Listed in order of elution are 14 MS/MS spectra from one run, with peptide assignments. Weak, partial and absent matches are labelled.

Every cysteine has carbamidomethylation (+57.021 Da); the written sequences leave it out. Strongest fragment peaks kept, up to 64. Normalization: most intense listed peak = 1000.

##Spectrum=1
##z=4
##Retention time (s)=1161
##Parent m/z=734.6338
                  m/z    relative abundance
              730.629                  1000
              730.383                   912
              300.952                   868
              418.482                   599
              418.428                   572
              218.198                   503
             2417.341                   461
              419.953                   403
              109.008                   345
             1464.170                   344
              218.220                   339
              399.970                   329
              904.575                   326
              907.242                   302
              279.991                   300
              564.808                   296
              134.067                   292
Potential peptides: unassigned

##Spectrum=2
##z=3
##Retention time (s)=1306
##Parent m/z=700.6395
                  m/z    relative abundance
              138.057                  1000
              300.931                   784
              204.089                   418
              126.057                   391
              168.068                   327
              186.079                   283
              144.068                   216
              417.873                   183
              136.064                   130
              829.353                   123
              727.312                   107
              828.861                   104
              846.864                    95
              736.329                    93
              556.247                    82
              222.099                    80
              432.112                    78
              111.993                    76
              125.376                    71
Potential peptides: unknown

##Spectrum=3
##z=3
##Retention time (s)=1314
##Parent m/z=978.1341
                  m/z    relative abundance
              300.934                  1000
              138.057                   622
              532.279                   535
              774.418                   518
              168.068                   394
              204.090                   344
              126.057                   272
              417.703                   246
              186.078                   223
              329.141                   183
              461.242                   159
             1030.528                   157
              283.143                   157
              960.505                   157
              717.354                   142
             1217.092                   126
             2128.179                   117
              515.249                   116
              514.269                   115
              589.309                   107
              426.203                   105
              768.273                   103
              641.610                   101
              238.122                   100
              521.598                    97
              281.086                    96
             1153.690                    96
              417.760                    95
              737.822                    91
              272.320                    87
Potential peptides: none found

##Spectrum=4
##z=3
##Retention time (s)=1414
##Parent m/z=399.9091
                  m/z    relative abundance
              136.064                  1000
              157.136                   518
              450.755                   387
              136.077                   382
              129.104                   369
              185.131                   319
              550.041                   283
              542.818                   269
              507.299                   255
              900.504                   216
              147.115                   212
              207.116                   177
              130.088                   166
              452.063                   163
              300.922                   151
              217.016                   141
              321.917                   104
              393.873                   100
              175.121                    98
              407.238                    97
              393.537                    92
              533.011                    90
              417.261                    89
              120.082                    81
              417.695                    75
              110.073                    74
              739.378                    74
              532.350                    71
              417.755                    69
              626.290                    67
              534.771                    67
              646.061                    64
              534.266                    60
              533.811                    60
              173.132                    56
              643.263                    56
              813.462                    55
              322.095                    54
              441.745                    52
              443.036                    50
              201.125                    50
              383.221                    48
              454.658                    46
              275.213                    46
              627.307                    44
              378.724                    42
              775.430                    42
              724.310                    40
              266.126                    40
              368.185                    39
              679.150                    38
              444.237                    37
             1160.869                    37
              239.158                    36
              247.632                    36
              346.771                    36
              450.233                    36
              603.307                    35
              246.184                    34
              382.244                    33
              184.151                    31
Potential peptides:
1) IAISGSHSAVKK	99%
Modified residues: none
Formula: C52H92N16O16
Error: +14.8 ppm
Matched intensity: 42%
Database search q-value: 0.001
From protein: Glycosyltransferase family 4 protein (RAK27_07640, A0AAW9K0Y7)
Annotated peaks:
147.12 y1
275.21 y2
532.35 y5
378.72 y7(2+)
813.46 y8
407.24 y8(2+)
900.50 y9
450.76 y9(2+)
507.30 y10(2+)
542.82 y11(2+)
185.13 b2
129.10 y1-H2O
130.09 y1-NH3
441.75 y9-H2O(2+)
533.81 y11-H2O(2+)
157.14 a2
110.07 imm(H)

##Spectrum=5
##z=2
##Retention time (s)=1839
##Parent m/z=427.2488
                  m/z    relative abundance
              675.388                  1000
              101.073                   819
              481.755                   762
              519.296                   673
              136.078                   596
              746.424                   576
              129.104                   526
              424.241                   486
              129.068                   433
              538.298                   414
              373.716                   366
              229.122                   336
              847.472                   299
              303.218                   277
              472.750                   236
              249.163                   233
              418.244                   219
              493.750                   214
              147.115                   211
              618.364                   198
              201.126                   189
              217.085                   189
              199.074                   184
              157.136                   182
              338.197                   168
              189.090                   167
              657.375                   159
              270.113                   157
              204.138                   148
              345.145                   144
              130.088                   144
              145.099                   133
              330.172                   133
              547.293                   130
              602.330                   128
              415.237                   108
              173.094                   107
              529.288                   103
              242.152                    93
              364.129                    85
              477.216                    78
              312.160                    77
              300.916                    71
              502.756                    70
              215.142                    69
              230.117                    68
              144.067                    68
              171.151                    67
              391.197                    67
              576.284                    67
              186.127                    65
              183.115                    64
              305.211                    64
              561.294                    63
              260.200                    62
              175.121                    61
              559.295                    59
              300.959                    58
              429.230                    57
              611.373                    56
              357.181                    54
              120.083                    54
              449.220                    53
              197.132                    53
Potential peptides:
1) EDHIVLK	30%
2) something unlisted	70%
Annotated peaks:
147.12 y1
260.20 y2
305.21 y5(2+)
130.09 y1-NH3
364.13 b3-H2O
477.22 b4-H2O
576.28 b5-H2O
217.09 a2
418.24 prec-H2O(2+)

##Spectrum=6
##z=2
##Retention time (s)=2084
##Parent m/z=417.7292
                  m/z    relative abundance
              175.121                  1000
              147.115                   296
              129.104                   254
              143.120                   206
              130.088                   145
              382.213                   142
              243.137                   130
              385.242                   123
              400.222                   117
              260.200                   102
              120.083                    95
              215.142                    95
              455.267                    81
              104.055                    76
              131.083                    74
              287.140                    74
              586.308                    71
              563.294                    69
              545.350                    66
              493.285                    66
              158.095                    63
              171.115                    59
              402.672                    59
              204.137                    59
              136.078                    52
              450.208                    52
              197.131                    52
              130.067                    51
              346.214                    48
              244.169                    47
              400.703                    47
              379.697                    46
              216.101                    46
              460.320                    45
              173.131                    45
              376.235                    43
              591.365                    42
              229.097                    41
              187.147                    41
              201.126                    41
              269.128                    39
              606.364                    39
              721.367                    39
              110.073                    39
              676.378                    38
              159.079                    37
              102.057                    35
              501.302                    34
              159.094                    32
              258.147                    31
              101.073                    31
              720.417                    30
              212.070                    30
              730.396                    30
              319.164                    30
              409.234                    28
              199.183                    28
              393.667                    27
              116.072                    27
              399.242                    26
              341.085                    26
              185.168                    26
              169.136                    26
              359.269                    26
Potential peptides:
1) NNLFAQK	85%
2) NEMTVIK	10%
Different peptides fit this precursor.
Modified residues: none
Formula: C37H59N11O11
Error: +5.1 ppm
Matched intensity: 22%
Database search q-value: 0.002
From protein: Peptidoglycan DD-metalloendopeptidase family protein (RAK27_07000, A0AAW9JS16)
Annotated peaks, taking the likeliest candidate:
147.12 y1
346.21 y3
493.29 y4
606.36 y5
720.42 y6
229.10 b2
129.10 y1-H2O
130.09 y1-NH3
258.15 y2-NH3
212.07 b2-NH3
101.07 imm(Q)
120.08 imm(F)

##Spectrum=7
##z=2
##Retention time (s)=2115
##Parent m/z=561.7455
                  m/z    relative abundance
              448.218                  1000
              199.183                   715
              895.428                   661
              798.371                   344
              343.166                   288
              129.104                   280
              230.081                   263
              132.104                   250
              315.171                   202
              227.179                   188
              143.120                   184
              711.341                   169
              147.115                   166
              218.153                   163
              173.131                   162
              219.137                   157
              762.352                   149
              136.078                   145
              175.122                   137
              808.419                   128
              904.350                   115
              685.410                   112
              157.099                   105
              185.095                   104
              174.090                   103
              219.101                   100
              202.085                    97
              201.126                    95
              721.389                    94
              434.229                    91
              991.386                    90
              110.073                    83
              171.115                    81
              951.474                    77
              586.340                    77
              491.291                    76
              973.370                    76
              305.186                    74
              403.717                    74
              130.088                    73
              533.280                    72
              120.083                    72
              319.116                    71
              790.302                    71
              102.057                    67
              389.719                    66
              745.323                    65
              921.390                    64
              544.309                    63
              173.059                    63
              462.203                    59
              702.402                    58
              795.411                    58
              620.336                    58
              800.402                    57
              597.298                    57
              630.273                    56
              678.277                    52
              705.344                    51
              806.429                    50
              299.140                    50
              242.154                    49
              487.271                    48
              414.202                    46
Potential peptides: no reliable match

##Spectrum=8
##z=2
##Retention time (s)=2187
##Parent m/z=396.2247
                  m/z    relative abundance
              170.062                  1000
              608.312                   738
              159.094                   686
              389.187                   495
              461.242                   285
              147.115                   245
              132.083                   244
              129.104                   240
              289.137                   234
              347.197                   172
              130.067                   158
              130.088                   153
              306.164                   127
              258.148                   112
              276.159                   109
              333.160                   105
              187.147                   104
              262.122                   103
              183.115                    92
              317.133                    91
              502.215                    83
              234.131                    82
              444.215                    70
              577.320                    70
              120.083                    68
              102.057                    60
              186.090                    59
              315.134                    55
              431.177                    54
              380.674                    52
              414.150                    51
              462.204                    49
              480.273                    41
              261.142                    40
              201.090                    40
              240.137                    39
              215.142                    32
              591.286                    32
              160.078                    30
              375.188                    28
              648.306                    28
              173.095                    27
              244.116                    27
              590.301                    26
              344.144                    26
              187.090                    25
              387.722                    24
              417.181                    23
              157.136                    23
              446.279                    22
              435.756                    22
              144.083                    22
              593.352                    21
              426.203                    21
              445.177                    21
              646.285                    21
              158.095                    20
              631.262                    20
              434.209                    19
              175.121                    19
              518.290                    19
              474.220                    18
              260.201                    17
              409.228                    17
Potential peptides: no peptide assigned

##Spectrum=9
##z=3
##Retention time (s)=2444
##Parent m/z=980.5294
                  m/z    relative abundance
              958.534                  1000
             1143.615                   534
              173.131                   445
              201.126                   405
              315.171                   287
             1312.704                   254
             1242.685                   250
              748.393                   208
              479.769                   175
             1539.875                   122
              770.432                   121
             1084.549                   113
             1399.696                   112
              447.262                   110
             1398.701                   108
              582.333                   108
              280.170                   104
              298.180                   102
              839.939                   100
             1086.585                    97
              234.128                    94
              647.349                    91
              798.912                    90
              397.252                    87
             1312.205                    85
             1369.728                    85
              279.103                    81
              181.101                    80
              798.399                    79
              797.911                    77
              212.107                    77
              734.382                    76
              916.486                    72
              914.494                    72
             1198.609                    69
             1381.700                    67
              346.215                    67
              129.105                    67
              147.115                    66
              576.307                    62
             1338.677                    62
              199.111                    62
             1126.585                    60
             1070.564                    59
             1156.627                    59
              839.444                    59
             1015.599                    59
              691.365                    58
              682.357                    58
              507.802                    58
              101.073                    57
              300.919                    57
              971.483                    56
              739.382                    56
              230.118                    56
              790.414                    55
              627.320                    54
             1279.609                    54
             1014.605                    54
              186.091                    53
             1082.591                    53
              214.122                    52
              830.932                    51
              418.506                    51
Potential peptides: no reliable match

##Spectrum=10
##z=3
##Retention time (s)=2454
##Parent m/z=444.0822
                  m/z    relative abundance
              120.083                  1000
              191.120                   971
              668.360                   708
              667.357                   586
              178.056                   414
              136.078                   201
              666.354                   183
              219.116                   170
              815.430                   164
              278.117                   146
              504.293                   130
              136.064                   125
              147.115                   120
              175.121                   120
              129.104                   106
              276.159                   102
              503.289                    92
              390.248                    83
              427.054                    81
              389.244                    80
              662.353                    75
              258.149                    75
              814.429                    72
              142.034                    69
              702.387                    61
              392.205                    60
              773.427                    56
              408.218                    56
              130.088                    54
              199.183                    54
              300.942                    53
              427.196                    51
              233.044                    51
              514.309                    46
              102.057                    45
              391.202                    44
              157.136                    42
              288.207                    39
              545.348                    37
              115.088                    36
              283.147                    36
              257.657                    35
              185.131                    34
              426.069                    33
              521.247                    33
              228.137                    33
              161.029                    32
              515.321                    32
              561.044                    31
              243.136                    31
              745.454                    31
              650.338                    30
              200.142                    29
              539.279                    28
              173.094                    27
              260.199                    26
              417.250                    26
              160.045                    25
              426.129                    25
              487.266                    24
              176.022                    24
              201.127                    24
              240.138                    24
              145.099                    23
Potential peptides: no confident match

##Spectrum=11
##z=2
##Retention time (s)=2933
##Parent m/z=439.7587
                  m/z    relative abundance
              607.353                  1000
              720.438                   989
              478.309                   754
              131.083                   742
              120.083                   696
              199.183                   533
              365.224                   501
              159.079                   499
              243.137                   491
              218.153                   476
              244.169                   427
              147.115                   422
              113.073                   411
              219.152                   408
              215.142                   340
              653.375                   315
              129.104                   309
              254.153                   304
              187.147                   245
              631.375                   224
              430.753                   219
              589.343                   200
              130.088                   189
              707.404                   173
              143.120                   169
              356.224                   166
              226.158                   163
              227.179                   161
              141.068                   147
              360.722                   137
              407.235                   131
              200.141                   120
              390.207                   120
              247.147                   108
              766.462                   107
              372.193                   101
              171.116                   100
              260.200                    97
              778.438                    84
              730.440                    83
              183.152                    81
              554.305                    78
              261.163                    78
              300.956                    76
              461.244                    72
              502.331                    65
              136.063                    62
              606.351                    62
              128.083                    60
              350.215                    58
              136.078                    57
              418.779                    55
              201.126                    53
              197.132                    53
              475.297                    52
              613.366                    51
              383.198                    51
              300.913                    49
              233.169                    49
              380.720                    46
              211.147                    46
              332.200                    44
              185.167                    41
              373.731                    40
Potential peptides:
1) GTLELFAK	98%
Modified residues: none
Formula: C41H67N9O12
Error: +13.6 ppm
Matched intensity: 69%
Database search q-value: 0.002
From protein: Phenylalanine--tRNA ligase alpha subunit (pheS, A0AAW9K7Y8)
Annotated peaks:
147.12 y1
218.15 y2
365.22 y3
478.31 y4
607.35 y5
720.44 y6
360.72 y6(2+)
159.08 b2
129.10 y1-H2O
130.09 y1-NH3
200.14 y2-H2O
201.13 y2-NH3
589.34 y5-H2O
141.07 b2-H2O
254.15 b3-H2O
383.20 b4-H2O
131.08 a2
244.17 a3
430.75 prec-H2O(2+)
187.15 internal-TL-CO
197.13 internal-TL-H2O
215.14 internal-TL
233.17 internal-LF-CO
243.14 internal-LE
261.16 internal-LF
332.20 internal-LFA
356.22 internal-LEL
390.21 internal-ELF
461.24 internal-ELFA
120.08 imm(F)
Looks chimeric with: IIVFYPK, 2+, precursor 440.28. Ions: b2 227.18, y3 407.24, y4 554.31, y5 653.38, y6 766.46

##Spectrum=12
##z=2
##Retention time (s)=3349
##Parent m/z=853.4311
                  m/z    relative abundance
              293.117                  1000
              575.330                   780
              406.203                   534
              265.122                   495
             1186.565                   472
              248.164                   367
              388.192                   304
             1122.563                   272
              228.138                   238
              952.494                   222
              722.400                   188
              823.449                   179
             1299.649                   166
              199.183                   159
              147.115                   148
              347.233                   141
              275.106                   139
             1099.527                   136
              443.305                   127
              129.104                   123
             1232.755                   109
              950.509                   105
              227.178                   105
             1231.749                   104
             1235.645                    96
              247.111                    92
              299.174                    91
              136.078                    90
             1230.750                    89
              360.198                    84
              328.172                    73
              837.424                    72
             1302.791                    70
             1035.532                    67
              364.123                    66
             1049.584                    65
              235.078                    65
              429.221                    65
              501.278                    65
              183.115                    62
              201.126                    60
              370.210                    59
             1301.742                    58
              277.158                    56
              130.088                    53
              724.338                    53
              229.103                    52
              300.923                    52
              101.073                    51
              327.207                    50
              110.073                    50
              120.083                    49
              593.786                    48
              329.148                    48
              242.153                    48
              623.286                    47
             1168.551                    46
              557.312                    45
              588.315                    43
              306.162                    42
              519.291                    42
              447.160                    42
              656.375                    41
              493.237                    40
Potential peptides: no confident match

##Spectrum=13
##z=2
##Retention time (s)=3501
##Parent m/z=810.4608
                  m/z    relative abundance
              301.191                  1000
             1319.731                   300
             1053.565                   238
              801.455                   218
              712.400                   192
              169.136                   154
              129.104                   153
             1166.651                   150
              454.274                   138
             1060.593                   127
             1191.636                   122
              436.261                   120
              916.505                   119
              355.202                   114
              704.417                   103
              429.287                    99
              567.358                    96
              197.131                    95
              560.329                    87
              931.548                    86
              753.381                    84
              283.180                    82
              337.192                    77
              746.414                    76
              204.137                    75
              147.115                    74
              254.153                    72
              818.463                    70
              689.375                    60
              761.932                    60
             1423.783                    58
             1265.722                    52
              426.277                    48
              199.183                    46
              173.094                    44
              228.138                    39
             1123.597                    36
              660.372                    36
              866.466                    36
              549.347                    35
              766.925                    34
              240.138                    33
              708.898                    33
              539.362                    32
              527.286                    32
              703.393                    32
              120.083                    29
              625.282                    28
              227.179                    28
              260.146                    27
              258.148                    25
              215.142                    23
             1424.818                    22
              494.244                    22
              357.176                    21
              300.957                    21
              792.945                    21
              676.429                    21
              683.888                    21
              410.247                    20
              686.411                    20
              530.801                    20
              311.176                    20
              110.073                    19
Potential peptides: no reliable match

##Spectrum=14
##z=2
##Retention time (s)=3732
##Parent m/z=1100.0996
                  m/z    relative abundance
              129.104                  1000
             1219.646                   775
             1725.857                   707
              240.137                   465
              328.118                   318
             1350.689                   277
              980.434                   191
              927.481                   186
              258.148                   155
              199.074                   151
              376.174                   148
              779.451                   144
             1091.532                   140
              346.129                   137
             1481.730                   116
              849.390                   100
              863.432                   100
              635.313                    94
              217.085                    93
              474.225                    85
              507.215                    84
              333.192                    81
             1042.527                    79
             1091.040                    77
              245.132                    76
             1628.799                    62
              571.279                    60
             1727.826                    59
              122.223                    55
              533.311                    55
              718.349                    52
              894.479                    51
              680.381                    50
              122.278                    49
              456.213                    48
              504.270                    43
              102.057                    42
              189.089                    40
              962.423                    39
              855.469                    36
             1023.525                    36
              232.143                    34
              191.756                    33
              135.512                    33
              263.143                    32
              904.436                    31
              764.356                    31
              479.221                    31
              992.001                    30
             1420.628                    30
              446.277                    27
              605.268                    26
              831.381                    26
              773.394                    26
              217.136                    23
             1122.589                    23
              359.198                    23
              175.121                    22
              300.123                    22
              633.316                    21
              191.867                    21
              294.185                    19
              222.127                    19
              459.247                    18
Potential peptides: no confident match

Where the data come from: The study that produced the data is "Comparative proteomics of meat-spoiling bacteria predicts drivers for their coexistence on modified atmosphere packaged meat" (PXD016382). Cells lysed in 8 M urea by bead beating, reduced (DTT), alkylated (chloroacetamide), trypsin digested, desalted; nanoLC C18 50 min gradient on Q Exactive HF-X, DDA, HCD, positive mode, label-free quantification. Conditions of this sample: material: bacterial cells; medium: meat simulation medium; time: exponential growth phase. Enzymatic digestion was performed using trypsin. Fragmentation: HCD; instrument: Q Exactive HF-X.